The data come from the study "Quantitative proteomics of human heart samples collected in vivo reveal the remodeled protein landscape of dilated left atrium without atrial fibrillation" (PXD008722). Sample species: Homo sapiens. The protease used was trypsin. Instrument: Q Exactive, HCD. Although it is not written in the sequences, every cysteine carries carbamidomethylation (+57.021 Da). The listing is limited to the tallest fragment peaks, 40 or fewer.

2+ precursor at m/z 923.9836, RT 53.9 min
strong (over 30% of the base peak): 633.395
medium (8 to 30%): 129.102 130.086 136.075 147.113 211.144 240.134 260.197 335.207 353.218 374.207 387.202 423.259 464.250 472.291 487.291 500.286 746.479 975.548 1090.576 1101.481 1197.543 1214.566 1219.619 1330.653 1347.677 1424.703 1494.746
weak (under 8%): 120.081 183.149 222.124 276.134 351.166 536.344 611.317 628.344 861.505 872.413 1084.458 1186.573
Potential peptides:
1. [Gln->pyro-Glu]-QKLFQEDNDIPLYLK, probability 0.99
Molecular formula: C86H131N19O26 | Monoisotopic mass: 1845.9513 Da | Precursor mass error: +0.7 ppm | Cleavages seen: 13 of 14 | Protein: Cytochrome c oxidase subunit 7A1, mitochondrial (COX7A1, P24310) | Position in protein: 30-44 | Taxon: Homo sapiens
Annotation:
633.40 y5
1219.62 y10
1101.48 b9
423.26 y3
1214.57 b10
353.22 b3
260.20 y2
746.48 y6
240.13 b2
129.10 y1-H2O
374.21 internal-PLY
147.11 y1
136.08 immonium Y
335.21 b3-H2O
1090.58 y9
500.29 b4
1347.68 y11
472.29 a4
211.14 internal-IP
1330.65 y11-NH3
1494.75 y12
1424.70 b12
975.55 y8
130.09 y1-NH3
1197.54 b10-NH3
487.29 internal-IPLY
872.41 b7
120.08 immonium F
183.15 internal-IP-CO
628.34 b5
1084.46 b9-NH3
611.32 b5-NH3
1186.57 a10
222.12 b2-H2O
536.34 y4
276.13 internal-FQ
861.51 y7